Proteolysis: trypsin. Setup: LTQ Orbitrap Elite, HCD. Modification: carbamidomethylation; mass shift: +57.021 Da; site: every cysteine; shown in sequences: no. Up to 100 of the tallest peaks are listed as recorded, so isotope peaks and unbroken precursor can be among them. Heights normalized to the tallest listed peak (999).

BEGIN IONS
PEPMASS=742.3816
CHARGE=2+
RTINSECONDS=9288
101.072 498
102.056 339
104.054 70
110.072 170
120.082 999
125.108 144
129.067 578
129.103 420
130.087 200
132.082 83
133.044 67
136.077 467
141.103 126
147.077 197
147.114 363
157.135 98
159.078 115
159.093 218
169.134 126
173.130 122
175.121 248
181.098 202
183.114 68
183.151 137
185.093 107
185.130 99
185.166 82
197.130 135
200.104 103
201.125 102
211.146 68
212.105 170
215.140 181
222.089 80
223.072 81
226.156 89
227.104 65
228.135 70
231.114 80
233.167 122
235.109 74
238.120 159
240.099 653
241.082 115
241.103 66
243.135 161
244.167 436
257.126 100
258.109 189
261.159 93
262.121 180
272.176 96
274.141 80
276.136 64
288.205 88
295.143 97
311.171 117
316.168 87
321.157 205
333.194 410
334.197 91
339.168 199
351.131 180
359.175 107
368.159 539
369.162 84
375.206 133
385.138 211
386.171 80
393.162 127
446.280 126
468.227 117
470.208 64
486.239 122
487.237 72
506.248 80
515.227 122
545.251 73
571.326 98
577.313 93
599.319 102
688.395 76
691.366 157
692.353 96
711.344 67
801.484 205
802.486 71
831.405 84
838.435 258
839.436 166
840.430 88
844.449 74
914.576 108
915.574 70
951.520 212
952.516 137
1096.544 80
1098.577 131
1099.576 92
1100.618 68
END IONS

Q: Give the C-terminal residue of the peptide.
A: K, lysine.

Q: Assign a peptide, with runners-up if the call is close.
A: EQQFLFNMLWK
Estimated confidence: good

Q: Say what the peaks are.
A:
* 101.072 = immonium Q
* 102.056 = a1
* 104.054 = immonium M
* 120.082 = immonium F
* 129.103 = y1-H2O
* 130.087 = y1-NH3
* 147.114 = y1
* 159.093 = immonium W
* 240.099 = b2-H2O
* 241.082 = b2-NH3
* 241.103 = b2-H2O+i
* 258.109 = b2
* 316.168 = y2-NH3
* 333.194 = y2
* 334.197 = y2+i
* 359.175 = int(NML)
* 368.159 = b3-H2O
* 369.162 = b3-H2O+i
* 375.206 = int(LFN)
* 386.171 = b3
* 393.162 = int(FNM)
* 446.280 = y3
* 506.248 = int(LFNM)
* 515.227 = b4-H2O
* 577.313 = y4
* 691.366 = y5
* 838.435 = y6
* 839.436 = y6+i
* 951.520 = y7
* 952.516 = y7+i
* 1098.577 = y8
* 1099.576 = y8+i

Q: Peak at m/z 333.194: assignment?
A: The ion at m/z 333.194 is y2, corresponding to the last 2 residues (WK), charge 1+.